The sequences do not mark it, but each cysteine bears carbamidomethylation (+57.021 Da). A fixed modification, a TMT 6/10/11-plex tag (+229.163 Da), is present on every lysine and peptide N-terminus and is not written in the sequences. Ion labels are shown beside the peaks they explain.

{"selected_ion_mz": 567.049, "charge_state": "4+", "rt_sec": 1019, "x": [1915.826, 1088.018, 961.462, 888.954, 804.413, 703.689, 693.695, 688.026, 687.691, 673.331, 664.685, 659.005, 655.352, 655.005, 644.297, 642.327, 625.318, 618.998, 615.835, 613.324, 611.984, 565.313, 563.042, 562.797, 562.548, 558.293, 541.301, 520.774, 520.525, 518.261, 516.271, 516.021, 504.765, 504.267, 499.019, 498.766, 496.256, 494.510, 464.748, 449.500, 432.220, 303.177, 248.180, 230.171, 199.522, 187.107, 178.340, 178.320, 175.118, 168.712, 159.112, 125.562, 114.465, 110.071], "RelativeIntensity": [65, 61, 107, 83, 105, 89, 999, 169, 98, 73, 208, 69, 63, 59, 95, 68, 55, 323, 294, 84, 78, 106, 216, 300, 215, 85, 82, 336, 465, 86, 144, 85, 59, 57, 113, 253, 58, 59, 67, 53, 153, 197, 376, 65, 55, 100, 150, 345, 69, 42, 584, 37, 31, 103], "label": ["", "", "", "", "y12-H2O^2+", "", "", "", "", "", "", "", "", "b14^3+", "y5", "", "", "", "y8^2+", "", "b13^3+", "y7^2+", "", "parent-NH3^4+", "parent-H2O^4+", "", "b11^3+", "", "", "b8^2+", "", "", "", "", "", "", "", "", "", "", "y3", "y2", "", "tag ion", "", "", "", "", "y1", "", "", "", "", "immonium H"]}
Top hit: SVSHGSNHTQKPDEQR
Assignment confidence: 90%
Chemical formula: C88[13C]8H155N29[15N]2O32
Explained intensity: 24%
Cleavages seen: 6 of 15
Species: Homo sapiens
Neutral mass: 2264.167 Da

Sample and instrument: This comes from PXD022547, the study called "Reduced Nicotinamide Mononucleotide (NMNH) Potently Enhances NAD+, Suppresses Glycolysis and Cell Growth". The origin of the sample is Homo sapiens. Recorded for this sample: material: cultured cells. The digesting enzyme was trypsin. How were the spectra acquired? On Orbitrap Fusion Lumos, using HCD.